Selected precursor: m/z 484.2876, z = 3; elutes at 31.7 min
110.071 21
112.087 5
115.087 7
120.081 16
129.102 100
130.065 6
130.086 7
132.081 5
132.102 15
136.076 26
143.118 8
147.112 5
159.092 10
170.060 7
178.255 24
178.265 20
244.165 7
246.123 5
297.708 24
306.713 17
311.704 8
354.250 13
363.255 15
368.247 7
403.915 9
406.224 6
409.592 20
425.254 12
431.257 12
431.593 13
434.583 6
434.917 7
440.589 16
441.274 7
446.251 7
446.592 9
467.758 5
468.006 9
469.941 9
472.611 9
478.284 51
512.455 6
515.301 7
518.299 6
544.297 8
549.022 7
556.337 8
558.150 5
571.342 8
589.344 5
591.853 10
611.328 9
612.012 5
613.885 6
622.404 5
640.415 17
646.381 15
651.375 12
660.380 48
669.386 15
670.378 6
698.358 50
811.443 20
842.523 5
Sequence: EKRLIISDRAHI
Confidence: 0.50
Lower-ranked matches: EKRLIISDRAHL, probability 0.50
The I/L forms fit the peaks equally well.
Neutral mass: 1449.841 Da
Fragment matches for the first candidate: [(132.102, "y1"), (611.328, "y5"), (698.358, "y6"), (811.443, "y7"), (406.224, "y7^2"), (441.274, "y11^3"), (640.415, "b5"), (478.284, "b8^2"), (556.337, "b9^2"), (591.853, "b10^2"), (660.380, "b11^2"), (622.404, "b5-H2O"), (311.704, "b5-H2O^2"), (368.247, "b6-H2O^2"), (651.375, "b11-H2O^2"), (110.071, "immonium H"), (112.087, "immonium R-NH3")]

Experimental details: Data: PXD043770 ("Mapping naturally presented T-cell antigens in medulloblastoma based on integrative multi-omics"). The biological source of the sample is Homo sapiens. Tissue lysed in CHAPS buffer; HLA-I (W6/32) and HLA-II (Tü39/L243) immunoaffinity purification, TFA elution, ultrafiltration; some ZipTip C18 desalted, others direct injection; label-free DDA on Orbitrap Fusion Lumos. No protease digestion was performed before the peptides were measured. Fragmentation: HCD; instrument: Orbitrap Fusion Lumos.